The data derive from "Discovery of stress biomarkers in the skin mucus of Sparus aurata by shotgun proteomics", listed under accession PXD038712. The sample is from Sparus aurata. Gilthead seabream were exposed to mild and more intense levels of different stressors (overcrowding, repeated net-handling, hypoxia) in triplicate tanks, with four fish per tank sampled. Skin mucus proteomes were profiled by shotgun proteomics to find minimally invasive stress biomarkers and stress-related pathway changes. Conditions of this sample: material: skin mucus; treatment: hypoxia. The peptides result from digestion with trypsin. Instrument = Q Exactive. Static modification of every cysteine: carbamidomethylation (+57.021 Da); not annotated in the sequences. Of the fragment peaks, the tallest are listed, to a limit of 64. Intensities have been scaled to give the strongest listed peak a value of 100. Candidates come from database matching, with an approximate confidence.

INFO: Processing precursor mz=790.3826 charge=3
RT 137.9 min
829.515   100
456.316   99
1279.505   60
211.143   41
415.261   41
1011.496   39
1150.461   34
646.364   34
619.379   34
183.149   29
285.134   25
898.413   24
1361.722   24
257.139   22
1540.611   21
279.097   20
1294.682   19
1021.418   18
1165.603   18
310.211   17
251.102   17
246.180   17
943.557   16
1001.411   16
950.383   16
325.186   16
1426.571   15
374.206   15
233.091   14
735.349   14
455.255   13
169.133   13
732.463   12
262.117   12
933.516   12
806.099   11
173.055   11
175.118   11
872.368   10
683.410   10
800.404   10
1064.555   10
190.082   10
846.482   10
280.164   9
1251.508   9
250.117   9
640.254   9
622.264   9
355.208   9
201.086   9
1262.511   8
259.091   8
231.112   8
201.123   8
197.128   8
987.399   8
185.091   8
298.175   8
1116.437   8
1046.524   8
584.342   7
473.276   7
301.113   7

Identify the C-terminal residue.
K = lysine.

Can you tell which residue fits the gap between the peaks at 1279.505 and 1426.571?
That is a gap of 147.066, so it matches phenylalanine (F) (residue mass 147.068).

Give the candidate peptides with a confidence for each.
YDGEAREEAEEFNPLYPLVK - confident, 99%

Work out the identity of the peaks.
| m/z | ion |
|---|---|
| 246.18 | y2 |
| 456.32 | y4 |
| 619.38 | y5 |
| 732.46 | y6 |
| 829.52 | y7 |
| 415.26 | y7 2+ |
| 943.56 | y8 |
| 279.10 | b2 |
| 950.38 | b8 |
| 1021.42 | b9 |
| 1150.46 | b10 |
| 1279.51 | b11 |
| 640.25 | b11 2+ |
| 1426.57 | b12 |
| 1540.61 | b13 |
| 251.10 | a2 |
| 1251.51 | a11 |
| 173.06 | internal-DG |
| 183.15 | internal-PL-CO |
| 201.09 | internal-EA |
| 211.14 | internal-PL |
| 259.09 | internal-EE |
| 262.12 | internal-FN |
| 310.21 | internal-PLV |
| 325.19 | internal-NPL |
| 374.21 | internal-PLY |
| 473.28 | internal-YPLV |
| 584.34 | internal-PLYPL |
| 683.41 | internal-PLYPLV |

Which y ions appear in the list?
y2, y4, y5, y6, y7 and y8.

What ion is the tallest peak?
m/z 829.515, ion y7, the last 7 residues (PLYPLVK), charge 1+.

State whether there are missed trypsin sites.
Missed cleavage count: 1; located after R6.